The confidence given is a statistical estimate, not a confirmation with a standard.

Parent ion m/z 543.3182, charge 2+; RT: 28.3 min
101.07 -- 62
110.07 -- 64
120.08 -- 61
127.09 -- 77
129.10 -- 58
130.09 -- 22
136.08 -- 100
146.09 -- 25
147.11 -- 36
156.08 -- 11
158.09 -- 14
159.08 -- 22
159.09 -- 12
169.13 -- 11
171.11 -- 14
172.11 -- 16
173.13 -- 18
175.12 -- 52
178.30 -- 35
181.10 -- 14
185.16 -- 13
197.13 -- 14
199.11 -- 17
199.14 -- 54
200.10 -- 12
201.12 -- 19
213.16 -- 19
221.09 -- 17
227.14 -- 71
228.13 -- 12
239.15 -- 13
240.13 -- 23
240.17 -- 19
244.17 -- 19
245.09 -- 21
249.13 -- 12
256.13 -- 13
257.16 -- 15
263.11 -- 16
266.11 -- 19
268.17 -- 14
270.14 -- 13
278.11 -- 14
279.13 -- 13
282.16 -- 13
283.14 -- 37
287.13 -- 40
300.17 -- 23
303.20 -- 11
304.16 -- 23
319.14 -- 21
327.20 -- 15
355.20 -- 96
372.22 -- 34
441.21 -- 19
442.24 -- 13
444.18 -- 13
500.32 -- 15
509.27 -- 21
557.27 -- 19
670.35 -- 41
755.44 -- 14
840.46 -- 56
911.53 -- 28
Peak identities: 147.11 [y1+ +K] | 303.20 [y3+ +GV] | 444.18 [b4+] | 557.27 [b5+ +L] | 279.13 [b5++] | 670.35 [b6+ +L] | 840.46 [b8+ +LG] | 129.10 [y1-H2O+] | 130.09 [y1-NH3+]
Candidates, best first: {"DRGDLLLGVK": "90%"}
Modified residues: none
Formula: C47H84N14O15
Theoretical neutral mass: 1084.6241 Da
Explained intensity: 15%
Bonds covered: 6 of 9
Taxon: Scylla paramamosain
Neutral mass: 1084.622 Da
Stretches of unproven order: D1-D4

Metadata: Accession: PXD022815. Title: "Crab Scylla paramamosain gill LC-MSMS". The material is from Scylla paramamosain. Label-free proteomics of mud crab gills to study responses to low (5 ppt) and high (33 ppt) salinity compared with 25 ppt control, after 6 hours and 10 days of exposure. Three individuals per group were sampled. Digestion enzyme: trypsin. Spectra were acquired by HCD fragmentation; the instrument was Orbitrap Fusion Lumos.